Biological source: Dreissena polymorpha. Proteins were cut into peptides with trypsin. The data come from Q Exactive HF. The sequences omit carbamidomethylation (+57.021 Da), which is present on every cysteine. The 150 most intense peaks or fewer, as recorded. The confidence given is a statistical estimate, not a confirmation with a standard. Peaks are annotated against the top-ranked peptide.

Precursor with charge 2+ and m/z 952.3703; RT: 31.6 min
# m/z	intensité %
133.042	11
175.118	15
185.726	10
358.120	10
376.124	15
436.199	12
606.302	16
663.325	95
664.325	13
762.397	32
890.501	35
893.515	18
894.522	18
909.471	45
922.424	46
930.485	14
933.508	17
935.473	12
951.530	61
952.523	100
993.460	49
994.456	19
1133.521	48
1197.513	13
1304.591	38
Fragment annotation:
133.042 a1
175.118 y1
358.120 b3-H2O
376.124 b3
436.199 y3
606.302 y5
663.325 y6
664.325 y6 13C
762.397 y7
922.424 y8
993.460 y9
994.456 y9 13C
1133.521 y11-CH4SO
1197.513 y11
1304.591 y13-CH4SO
Assignment: CSQCGNGM[+15.9949]ACVGGLCTR
P(correct): 99%
Calculated mass: 1902.7263 Da; Intensity explained: 57%; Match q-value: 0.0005; Protein: SCP domain-containing protein (DPMN_187403, A0A9D4DN97); Position in protein: 179-195; Protein's organism: Dreissena polymorpha